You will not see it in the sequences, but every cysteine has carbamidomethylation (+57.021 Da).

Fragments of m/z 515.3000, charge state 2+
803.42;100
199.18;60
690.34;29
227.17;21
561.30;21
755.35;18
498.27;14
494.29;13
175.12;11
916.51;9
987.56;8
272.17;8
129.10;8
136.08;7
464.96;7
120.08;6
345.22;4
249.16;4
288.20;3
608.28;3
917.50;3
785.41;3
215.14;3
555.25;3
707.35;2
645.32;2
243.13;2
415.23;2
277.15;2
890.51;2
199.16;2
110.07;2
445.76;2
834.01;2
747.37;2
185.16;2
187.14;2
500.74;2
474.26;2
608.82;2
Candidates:
1) IILQ[+0.9840]SEGLR [high]
Elemental formula: C45H80N12O15; Monoisotopic mass: 1028.5866 Da; Intensity explained: 67%; Cleavages seen: 8 of 8; Protein: Cell cycle checkpoint protein RAD1 (RAD1, O60671); Protein positions: 156-164; Protein's organism: Homo sapiens; Precursor neutral mass: 1028.585 Da; Order taken from the database: none
What each peak is:
803.42;100 y7
199.18;60 a2
690.34;29 y6
227.17;21 b2
561.30;21 y5
755.35;18 none
498.27;14 none
494.29;13 none
175.12;11 y1
916.51;9 y8
987.56;8 none
272.17;8 none
129.10;8 none
136.08;7 none
464.96;7 none
120.08;6 none
345.22;4 y3
249.16;4 none
288.20;3 y2
608.28;3 none
917.50;3 none
785.41;3 y7-H2O
215.14;3 internal LQ[+0.9840]-CO
555.25;3 none
707.35;2 none
645.32;2 none
243.13;2 internal LQ[+0.9840]
415.23;2 none
277.15;2 none
890.51;2 none
199.16;2 none
110.07;2 none
445.76;2 none
834.01;2 none
747.37;2 none
185.16;2 none
187.14;2 none
500.74;2 none
474.26;2 y4
608.82;2 none

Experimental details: Source organism: Homo sapiens. The peptides come from proteins digested with trypsin. Peptide fragmentation: HCD.